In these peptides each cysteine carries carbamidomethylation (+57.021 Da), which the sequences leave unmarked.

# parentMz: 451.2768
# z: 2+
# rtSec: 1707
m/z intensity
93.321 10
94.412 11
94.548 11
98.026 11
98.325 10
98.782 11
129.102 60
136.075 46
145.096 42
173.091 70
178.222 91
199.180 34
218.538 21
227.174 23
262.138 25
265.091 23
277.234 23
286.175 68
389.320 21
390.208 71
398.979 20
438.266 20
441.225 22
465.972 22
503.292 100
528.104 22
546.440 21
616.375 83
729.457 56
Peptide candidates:
  TALIIGASR (prob. 99%)
Mass error: -0.2 ppm; Cleavages seen: 4 of 8; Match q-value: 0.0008; Measured neutral mass: 900.539 Da; Stretches of unproven order: T1-A2, G6-R9
Annotated peaks: 145.096 = a2, 173.091 = b2, 199.180 = internal-LI-CO, 227.174 = internal-LI, 286.175 = b3, 390.208 = y4, 503.292 = y5, 616.375 = y6, 729.457 = y7

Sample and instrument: Digested with trypsin. The peptide ions were fragmented by HCD; the mass spectrometer was Orbitrap Fusion Lumos.